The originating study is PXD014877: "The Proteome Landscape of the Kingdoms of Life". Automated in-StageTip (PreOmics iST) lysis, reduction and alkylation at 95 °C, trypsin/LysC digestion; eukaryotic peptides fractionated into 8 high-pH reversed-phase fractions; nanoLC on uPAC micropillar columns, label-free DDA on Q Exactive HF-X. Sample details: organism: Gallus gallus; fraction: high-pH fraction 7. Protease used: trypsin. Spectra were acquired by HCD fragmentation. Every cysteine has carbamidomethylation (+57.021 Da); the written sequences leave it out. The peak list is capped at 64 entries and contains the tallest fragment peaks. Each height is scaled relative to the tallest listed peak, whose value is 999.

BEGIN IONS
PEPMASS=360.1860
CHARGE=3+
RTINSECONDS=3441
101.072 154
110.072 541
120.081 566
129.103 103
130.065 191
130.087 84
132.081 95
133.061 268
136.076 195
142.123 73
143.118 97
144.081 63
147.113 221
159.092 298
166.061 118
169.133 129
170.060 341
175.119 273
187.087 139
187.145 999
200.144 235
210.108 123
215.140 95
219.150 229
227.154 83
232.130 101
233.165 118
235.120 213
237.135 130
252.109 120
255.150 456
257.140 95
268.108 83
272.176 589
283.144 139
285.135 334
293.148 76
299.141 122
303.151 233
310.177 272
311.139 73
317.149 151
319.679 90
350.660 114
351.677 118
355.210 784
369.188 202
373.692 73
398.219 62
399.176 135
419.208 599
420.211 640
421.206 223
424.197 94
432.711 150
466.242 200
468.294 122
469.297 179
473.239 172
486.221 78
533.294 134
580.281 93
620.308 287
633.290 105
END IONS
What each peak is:
m/z 133.061: y1 +N
m/z 232.130: y2 +V
m/z 369.188: y3 +H
m/z 466.242: y4 +P
m/z 580.281: y5 +N
m/z 432.711: y7 2+ +FH
m/z 215.140: b2 +TL
m/z 350.660: y6-NH3 2+
m/z 424.197: y7-NH3 2+
m/z 187.145: a2
m/z 398.219: internal LFH
m/z 399.176: internal FHN
m/z 486.221: internal HNPH
m/z 110.072: H immonium
m/z 120.081: F immonium
Hits:
1. TLFHNPHVN: 85%
Modified residues: none
Theoretical neutral mass: 1077.5356 Da
Precursor error: +0.5 ppm
Share of listed intensity explained: 27%
Bonds covered: 6 of 8
Observed mass: 1077.536 Da